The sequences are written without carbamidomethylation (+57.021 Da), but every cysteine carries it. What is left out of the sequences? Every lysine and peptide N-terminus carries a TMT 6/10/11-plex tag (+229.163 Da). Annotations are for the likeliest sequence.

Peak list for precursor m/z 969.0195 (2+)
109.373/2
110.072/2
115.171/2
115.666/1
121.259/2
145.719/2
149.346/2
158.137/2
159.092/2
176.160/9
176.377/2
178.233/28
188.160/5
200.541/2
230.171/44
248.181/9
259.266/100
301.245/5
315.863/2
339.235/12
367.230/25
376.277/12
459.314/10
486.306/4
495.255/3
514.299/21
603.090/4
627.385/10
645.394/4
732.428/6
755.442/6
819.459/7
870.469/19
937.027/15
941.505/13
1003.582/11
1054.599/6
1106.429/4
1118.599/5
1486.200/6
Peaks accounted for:
* 376.28 = y1+
* 367.23 = b1+
* 514.30 = b2+
* 627.39 = b3+
* 755.44 = b4+
* 870.47 = b5+
* 941.51 = b6+
* 1054.60 = b7+
* 459.31 = y2-CH4SO+
* 645.39 = y3-CH4SO+
* 732.43 = y4-CH4SO+
* 819.46 = y5-CH4SO+
* 1003.58 = y7-CH4SO+
* 339.24 = a1+
* 486.31 = a2+
* 937.03 = prec-CH4SO++
* 110.07 = imm. H
* 159.09 = imm. W
* 230.17 = intact tag
Sequence: HFIQDALSSWM(ox)K (0.99)
Formula: C83[13C]8H139N19[15N]2O23S
Precursor mass error: -2.0 ppm
Matched intensity: 54%
Protein: Protein-arginine kinase (mcsB, P37570)
Position in protein: 5-16
Protein's organism: Bacillus subtilis

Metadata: Origin (species): Bacillus subtilis PY79. Digestion enzyme: trypsin. What were the spectra measured on? Orbitrap Fusion.